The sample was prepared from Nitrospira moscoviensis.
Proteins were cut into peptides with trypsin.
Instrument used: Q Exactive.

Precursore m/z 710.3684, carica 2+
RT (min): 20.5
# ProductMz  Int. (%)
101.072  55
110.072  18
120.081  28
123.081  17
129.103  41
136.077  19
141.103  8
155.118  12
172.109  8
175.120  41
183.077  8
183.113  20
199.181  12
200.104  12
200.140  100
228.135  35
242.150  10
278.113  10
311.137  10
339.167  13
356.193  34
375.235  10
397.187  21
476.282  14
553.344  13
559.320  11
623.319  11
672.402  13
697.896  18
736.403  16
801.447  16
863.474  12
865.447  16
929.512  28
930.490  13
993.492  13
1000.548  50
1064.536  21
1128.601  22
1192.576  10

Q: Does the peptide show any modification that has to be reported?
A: Yes. To be listed: oxidation on M8.

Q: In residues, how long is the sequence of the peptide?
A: The peptide is 12 residues long.

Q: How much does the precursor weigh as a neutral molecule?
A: 1418.722 Da [(m/z − 1.00728) × 2].

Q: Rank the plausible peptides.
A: NLQAQELM[Oxidation]TSLR
Posterior probability: 99%

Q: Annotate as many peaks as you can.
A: {"175.12": "y1", "375.24": "y3", "476.28": "y4", "623.32": "y5", "736.40": "y6", "865.45": "y7", "1064.54": "y9", "228.14": "b2", "356.19": "b3", "559.32": "y5-CH4SO", "672.40": "y6-CH4SO", "801.45": "y7-CH4SO", "929.51": "y8-CH4SO", "1000.55": "y9-CH4SO", "1128.60": "y10-CH4SO", "339.17": "b3-NH3", "200.14": "a2", "101.07": "immonium Q"}

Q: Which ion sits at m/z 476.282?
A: The signal at m/z 476.282 is annotated y4: the last 4 residues (TSLR), charge 1+.

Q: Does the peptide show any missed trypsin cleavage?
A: None present.